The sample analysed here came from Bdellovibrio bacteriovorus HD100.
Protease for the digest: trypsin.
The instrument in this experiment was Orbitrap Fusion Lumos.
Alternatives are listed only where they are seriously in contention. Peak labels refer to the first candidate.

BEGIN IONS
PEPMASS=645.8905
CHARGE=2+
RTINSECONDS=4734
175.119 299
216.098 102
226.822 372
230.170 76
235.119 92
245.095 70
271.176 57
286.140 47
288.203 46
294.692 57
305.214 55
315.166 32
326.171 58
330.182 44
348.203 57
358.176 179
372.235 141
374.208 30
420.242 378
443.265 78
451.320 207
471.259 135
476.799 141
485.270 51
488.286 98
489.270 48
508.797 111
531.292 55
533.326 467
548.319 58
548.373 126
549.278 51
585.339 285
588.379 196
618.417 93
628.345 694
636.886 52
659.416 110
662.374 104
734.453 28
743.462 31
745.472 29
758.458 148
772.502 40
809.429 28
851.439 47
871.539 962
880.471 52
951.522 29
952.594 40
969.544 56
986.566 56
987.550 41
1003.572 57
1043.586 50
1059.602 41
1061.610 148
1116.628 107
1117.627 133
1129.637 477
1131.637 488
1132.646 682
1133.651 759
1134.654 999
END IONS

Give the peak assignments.
175.119 [y1] | 288.203 [y2] | 548.319 [y4] | 758.458 [y6] | 871.539 [y7] | 420.242 [b1] | 533.326 [b2] | 743.462 [b4] | 1003.572 [b6] | 271.176 [y2-NH3] | 531.292 [y4-NH3] | 628.345 [y5-NH3] | 618.417 [a3] | 636.886 [precursor-H2O(2+)] | 358.176 [PPY internal] | 374.208 [PYL internal] | 471.259 [LPPY internal] | 305.214 [tag ion]

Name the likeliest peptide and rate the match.
[TMTpro]-DLLPPYLR
Probability: 95%
Other possibilities: n/a

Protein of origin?
Chaperone protein HtpG (htpG, P61184), residues 306 to 313.

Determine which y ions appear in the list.
y1, y2, y4, y6 and y7.